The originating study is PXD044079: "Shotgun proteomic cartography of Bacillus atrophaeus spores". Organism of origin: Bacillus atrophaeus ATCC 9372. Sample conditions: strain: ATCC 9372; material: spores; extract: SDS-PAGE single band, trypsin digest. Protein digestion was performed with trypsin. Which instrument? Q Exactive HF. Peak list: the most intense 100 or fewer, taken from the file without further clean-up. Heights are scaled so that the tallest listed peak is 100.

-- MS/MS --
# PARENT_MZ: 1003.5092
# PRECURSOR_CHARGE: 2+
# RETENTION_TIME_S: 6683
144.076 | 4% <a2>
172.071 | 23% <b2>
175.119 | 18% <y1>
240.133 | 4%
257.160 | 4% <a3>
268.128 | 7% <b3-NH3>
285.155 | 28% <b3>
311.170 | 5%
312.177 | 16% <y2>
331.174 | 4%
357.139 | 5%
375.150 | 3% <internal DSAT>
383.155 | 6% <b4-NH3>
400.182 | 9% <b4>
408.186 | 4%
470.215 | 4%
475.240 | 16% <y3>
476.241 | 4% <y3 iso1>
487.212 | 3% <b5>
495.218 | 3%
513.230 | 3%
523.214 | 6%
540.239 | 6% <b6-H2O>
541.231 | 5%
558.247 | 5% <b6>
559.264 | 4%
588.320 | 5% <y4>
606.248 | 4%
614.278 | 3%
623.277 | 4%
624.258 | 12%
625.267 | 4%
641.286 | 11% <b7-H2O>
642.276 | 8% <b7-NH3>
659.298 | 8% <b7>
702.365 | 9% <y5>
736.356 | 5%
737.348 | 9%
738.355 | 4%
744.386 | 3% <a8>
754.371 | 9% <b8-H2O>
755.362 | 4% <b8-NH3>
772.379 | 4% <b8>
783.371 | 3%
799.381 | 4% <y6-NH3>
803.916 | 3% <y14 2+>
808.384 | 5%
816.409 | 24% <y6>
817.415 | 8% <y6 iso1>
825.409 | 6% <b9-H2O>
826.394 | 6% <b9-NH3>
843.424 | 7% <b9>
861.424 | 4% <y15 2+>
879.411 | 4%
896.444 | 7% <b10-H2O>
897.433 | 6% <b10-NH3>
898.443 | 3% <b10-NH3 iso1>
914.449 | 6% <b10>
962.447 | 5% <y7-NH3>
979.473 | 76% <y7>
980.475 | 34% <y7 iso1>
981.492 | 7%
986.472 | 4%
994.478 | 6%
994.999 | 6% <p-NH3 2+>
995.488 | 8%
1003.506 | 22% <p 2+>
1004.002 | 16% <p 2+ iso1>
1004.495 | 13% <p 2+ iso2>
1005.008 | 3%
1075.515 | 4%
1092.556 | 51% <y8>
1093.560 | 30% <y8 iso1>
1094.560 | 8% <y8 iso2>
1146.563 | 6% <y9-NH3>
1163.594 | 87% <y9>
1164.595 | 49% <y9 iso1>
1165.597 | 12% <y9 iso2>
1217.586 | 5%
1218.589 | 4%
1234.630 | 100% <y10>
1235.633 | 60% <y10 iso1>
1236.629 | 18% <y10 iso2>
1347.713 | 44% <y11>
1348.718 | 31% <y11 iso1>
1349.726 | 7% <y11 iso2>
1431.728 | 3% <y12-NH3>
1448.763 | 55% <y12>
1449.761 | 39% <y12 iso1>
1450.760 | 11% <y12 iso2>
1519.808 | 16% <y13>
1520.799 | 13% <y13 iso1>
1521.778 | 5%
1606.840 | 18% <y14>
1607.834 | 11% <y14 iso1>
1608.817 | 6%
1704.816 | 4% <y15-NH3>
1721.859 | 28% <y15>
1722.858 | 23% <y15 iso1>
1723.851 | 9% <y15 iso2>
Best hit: NGIDSATLAAIYNNLYHR (very strong, 99%)
PTMs: none; Explained intensity: 89%; Backbone bonds with an ion: 16 of 17; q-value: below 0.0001; Organism: Bacillus atrophaeus; Precursor neutral mass: 2005.004 Da